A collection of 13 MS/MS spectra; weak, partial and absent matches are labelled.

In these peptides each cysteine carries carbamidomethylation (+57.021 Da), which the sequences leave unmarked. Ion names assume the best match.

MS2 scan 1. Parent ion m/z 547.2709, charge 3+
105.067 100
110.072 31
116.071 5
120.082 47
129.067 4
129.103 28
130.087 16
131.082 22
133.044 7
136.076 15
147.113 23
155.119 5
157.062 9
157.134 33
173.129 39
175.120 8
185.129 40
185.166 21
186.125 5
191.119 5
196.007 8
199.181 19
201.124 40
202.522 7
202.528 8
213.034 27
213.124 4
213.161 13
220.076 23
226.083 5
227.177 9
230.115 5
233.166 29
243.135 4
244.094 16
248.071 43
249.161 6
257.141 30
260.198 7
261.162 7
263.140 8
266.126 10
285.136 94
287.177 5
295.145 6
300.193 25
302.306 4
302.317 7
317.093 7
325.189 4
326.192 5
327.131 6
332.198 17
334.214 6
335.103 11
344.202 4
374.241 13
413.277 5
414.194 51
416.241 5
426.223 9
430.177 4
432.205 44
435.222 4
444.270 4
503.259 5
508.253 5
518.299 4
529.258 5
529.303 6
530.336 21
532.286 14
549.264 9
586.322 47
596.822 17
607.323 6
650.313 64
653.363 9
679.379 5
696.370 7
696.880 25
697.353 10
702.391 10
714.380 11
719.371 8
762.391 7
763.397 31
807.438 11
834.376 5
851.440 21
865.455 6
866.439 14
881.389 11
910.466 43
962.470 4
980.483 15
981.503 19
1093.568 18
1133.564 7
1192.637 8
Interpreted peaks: none
Suggested sequence: no reliable match
Observed mass: 1638.791 Da

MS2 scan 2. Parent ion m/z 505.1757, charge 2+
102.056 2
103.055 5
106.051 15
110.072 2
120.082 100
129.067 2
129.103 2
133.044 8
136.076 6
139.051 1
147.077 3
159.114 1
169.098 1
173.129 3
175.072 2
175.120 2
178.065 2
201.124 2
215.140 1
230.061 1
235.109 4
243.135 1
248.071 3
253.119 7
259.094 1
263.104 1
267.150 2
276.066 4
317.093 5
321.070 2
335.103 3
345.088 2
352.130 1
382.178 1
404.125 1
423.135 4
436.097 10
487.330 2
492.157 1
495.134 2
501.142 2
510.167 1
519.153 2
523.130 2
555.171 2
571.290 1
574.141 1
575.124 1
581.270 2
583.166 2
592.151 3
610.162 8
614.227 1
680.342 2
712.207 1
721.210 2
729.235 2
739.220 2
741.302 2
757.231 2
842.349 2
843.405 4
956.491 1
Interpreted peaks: 120.082 Imm-F; 106.051 y(1); 436.097 int(CCD); 610.162 b(5); 133.044 Imm-C(cam); 253.119 y(2); 317.093 b(3)-H2O; 276.066 int(CD); 423.135 int(CDF); 235.109 y(2)-H2O; 147.077 a(2); 248.071 int(SC); 592.151 b(5)-H2O; 335.103 b(3); 757.231 b(6); 175.072 b(2); 321.070 int(CC); 739.220 b(6)-H2O; 583.166 int(CCDF); 523.130 int(SCCD); 729.235 a(6); 495.134 b(4); 263.104 int(DF); 230.061 int(SC-H2O); 382.178 y(3)-H2O
Suggested sequence: SSCCDFFS
Certainty: probable, 90%
Calculated monoisotopic mass: 1008.3317 Da
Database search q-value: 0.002
Protein's organism: Bos taurus
Observed mass: 1008.337 Da

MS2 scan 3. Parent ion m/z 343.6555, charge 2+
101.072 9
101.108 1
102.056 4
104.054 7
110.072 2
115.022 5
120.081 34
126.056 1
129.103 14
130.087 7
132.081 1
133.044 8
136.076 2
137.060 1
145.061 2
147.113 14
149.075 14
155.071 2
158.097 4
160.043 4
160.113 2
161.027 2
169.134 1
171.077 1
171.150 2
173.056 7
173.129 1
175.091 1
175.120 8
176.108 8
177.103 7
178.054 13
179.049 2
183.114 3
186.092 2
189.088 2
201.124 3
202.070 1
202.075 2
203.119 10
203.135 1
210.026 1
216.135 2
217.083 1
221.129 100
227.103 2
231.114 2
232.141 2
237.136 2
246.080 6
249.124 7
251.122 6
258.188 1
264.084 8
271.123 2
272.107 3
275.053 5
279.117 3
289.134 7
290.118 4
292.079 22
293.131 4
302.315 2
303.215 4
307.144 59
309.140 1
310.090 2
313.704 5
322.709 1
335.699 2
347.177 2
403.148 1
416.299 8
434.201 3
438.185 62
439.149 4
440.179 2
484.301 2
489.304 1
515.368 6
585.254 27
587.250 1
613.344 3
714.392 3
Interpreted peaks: none
Suggested sequence: unidentified
Observed mass: 685.296 Da

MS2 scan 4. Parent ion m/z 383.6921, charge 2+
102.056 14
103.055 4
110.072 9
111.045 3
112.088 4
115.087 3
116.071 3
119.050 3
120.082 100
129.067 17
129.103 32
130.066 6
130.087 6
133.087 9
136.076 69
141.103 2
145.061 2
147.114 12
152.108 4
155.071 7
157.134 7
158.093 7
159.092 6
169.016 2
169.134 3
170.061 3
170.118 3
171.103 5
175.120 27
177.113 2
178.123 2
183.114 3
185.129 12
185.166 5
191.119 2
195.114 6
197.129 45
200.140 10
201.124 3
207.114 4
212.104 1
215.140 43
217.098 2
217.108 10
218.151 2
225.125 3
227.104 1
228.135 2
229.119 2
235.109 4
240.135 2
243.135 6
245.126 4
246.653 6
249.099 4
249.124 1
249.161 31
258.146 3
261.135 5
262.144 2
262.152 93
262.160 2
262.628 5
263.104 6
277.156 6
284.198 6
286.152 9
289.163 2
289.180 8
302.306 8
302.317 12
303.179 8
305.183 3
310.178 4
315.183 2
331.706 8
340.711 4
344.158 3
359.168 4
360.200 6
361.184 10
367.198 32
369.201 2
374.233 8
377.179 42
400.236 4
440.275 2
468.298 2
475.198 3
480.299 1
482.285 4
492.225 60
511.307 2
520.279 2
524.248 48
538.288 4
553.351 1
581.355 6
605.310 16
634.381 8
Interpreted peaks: none
Suggested sequence: unknown
Observed mass: 765.370 Da

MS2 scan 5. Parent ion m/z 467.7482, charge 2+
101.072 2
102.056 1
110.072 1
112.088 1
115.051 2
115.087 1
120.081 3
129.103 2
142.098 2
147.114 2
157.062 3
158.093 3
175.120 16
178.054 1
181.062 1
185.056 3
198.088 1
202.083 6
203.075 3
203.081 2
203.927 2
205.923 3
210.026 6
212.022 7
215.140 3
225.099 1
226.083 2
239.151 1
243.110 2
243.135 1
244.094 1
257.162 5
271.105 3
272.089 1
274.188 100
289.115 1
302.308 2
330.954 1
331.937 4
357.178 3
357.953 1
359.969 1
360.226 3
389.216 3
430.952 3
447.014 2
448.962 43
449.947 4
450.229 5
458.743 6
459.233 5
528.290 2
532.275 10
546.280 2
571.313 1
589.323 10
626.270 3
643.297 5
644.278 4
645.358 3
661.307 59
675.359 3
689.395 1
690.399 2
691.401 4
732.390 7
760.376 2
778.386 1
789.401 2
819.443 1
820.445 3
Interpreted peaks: none
Suggested sequence: unknown
Observed mass: 933.482 Da

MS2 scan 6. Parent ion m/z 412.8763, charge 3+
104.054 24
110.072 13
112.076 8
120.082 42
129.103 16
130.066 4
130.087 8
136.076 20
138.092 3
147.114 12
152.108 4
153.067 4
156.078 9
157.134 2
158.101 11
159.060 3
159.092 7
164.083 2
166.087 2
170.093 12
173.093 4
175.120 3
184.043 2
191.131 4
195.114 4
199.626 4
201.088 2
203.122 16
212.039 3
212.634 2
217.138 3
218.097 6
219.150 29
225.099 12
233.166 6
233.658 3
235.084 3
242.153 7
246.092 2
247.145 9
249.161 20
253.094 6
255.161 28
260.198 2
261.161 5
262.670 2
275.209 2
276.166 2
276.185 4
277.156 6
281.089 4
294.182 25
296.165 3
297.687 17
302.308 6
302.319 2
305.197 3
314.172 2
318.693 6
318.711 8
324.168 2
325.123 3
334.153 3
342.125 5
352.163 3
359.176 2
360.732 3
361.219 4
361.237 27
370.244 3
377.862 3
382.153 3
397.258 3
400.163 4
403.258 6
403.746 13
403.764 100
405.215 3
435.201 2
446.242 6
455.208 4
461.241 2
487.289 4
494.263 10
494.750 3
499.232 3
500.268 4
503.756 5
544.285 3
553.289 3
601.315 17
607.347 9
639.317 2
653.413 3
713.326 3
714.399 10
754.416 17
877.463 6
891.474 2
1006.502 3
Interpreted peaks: 361.237 y(3); 104.054 Imm-M; 129.103 y(1)-H2O; 203.122 a(2); 147.114 y(1); 130.087 y(1)-NH3; 503.756 y(9)^2+; 494.750 y(9)-H2O^2+; 1006.502 y(9); 553.289 y(10)^2+; 544.285 y(10)-H2O^2+; 260.198 y(2)
Suggested sequence: MVTDNLSDTLK
Certainty: outside chance, 30%
Could also be: anything else [favoured, 70%]
Observed mass: 1235.607 Da

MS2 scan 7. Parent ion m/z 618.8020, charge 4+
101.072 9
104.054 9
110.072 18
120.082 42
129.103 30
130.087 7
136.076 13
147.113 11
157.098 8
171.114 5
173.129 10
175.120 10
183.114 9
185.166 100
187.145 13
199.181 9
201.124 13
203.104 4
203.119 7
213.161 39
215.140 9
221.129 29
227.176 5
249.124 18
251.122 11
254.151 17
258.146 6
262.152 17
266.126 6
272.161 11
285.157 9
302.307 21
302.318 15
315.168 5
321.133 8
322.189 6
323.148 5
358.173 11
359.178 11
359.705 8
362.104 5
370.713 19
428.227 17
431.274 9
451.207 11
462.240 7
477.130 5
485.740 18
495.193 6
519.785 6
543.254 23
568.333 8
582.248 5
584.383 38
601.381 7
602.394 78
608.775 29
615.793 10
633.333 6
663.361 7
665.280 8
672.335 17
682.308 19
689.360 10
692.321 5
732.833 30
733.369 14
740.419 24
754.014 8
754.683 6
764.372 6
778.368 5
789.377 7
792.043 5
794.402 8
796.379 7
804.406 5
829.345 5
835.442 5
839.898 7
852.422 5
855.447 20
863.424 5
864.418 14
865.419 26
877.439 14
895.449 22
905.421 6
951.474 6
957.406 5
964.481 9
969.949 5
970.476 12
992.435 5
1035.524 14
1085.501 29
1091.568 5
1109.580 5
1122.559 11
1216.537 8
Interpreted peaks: none
Suggested sequence: none found
Observed mass: 2471.179 Da

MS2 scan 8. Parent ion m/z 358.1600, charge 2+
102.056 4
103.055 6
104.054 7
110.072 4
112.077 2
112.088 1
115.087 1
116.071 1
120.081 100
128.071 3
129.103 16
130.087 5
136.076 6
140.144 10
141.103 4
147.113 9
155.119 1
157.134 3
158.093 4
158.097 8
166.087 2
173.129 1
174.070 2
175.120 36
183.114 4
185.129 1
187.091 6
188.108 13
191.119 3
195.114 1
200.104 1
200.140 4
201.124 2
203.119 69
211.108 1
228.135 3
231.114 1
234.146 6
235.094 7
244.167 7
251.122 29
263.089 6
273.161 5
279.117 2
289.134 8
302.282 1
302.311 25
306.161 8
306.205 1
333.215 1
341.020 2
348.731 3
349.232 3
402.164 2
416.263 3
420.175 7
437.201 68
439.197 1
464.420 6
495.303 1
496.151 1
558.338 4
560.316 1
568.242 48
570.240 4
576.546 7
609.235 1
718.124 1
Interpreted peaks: none
Suggested sequence: unknown
Observed mass: 714.305 Da

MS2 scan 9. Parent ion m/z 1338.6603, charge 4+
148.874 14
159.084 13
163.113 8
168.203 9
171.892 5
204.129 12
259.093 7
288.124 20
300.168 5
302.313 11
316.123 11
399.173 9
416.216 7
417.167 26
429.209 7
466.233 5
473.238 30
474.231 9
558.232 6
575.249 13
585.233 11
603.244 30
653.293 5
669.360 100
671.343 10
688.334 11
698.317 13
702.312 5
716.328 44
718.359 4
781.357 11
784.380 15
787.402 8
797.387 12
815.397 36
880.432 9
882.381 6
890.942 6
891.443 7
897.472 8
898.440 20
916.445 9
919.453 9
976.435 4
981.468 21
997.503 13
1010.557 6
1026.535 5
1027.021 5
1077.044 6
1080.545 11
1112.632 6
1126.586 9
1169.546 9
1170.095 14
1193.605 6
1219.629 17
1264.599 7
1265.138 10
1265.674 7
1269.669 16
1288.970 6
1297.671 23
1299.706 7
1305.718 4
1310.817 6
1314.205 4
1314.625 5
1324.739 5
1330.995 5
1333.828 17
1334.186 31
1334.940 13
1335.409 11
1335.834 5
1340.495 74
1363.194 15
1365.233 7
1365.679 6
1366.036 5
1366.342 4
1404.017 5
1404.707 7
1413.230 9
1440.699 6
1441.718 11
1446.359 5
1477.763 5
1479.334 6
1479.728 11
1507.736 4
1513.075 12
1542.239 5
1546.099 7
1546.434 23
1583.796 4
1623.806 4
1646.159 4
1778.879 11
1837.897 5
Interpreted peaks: none
Suggested sequence: unknown
Observed mass: 5350.612 Da

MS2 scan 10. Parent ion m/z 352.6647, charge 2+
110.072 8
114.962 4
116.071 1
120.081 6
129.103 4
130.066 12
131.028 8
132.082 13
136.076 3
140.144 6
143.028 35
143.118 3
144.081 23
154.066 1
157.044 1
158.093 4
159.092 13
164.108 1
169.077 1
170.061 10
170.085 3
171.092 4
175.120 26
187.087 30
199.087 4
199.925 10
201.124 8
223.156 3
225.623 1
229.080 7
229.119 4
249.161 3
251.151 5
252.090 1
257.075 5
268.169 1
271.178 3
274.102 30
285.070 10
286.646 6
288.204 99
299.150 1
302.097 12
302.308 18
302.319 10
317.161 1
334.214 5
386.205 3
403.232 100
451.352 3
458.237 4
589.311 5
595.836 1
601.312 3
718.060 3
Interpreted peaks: none
Suggested sequence: unidentified
Observed mass: 703.315 Da

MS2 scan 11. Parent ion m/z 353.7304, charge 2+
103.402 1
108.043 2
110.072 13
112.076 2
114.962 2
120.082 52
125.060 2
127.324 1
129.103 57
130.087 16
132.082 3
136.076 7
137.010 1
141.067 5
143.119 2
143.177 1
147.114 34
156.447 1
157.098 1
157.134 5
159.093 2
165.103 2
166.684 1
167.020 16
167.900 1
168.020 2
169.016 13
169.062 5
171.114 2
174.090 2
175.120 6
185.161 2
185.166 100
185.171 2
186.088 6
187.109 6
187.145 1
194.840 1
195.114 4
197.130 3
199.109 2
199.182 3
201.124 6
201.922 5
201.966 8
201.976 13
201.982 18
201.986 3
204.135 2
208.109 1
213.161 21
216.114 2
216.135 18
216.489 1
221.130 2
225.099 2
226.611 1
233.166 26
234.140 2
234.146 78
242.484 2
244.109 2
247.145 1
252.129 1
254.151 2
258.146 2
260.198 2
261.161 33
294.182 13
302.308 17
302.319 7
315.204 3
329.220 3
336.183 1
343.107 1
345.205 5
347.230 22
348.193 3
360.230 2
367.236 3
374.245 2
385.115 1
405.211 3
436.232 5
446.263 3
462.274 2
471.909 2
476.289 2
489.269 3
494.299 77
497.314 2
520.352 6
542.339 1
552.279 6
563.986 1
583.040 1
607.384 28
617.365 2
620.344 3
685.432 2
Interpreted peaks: none
Suggested sequence: unidentified
Observed mass: 705.446 Da

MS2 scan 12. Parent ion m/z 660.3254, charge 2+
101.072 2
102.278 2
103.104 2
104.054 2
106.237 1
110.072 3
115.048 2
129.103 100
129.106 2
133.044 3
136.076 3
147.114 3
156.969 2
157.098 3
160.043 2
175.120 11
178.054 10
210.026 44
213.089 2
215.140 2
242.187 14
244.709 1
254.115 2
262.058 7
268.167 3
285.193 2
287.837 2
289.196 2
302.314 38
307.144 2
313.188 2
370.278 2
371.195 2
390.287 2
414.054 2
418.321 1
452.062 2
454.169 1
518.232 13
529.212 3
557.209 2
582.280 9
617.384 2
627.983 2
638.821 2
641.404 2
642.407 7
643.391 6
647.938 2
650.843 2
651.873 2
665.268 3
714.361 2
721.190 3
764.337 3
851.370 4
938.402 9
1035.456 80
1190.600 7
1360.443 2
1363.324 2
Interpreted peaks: none
Suggested sequence: unidentified
Observed mass: 1318.636 Da

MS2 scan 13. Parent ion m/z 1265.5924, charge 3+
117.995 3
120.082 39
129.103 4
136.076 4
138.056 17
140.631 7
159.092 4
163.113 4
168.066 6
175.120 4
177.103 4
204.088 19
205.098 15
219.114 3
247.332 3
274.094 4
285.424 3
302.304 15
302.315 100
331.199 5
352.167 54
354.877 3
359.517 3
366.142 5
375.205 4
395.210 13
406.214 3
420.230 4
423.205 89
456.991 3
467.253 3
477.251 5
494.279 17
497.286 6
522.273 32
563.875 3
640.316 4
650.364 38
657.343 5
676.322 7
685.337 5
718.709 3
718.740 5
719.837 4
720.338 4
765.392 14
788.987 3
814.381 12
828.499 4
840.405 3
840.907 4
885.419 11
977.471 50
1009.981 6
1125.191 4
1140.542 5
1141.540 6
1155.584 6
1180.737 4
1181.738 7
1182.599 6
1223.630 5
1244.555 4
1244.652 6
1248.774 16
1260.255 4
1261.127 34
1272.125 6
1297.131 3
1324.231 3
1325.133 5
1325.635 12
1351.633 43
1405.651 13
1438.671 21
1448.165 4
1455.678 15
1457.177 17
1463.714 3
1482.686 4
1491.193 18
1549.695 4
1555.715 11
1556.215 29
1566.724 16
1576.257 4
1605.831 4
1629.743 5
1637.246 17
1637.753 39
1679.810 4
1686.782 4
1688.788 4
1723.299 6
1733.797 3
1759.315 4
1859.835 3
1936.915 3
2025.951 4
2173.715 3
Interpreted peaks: none
Suggested sequence: unknown
Observed mass: 3793.755 Da

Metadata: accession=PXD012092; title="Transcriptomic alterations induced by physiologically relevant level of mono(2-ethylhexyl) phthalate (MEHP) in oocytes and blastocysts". Material from Bos taurus was analysed. Sample details: material: in vitro matured oocytes (pool of 200). The digestion used trypsin. Instrument for these spectra: Q Exactive.